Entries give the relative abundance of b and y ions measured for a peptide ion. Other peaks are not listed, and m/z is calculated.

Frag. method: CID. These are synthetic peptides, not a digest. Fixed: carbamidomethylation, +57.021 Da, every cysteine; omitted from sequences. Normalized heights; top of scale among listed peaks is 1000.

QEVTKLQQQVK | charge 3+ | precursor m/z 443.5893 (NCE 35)
(372.224;95) [y6++];
(436.272;238) [y7++];
(486.795;1000) [y8++];
(502.298;48) [y4+];
(536.330;428) [y9++]

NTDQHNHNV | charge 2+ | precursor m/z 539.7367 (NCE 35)
(216.098;110) [b2+];
(232.129;80) [y2+];
(242.119;20) [y4++];
(298.625;20) [b5++];
(310.649;10) [y5++];
(331.125;50) [b3+];
(355.646;20) [b6++];
(369.188;110) [y3+];
(374.678;40) [y6++];
(424.176;210) [b7++];
(432.191;210) [y7++];
(459.183;90) [b4+];
(481.197;1000) [b8++];
(483.231;440) [y4+];
(596.242;140) [b5+];
(620.290;140) [y5+];
(710.285;50) [b6+];
(748.349;110) [y6+];
(847.344;210) [b7+];
(863.375;200) [y7+];
(961.387;30) [b8+]

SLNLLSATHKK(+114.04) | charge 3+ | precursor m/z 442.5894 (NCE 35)
(201.123;70) [b2+];
(315.166;10) [b3+];
(393.217;50) [y6++];
(428.250;20) [b4+];
(449.759;40) [y7++];
(506.301;80) [y8++];
(541.334;10) [b5+];
(563.322;1000) [y9++];
(619.864;10) [y10++]